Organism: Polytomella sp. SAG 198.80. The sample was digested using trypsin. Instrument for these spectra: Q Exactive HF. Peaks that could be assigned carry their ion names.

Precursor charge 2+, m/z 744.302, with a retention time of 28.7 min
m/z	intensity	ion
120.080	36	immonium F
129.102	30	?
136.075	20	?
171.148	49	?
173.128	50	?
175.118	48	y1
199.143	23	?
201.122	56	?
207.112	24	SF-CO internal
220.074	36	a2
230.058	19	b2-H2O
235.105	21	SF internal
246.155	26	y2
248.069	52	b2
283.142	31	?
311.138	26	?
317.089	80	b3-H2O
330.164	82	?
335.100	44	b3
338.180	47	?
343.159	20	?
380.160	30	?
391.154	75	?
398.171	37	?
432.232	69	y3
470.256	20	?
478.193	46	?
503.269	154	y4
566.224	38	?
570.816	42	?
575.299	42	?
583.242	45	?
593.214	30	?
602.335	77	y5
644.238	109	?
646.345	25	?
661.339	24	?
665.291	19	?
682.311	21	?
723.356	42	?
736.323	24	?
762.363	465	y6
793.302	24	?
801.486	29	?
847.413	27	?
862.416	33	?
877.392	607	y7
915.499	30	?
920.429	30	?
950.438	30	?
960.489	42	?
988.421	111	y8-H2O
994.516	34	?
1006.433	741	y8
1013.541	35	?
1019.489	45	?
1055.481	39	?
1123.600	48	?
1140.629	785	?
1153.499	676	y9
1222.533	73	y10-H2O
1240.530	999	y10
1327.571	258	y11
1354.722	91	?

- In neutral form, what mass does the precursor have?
  1486.589 Da = 2 × (m/z − 1.00728).

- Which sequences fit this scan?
  C(cam)SSFEDC(cam)VAWAR
Confidence in the match: very high, 99%
Competing matches: none

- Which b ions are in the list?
  b2 and b3.

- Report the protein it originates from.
  Ubiquitin-activating enzyme E1 C-terminal domain-containing protein (PPAR00522_LOCUS579, A0A7S0Y9F7, Polytomella parva), residues 203 to 214.

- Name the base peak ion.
  Peak at m/z 1240.530, assigned y10: the last 10 residues (SFEDCVAWAR), charge 1+.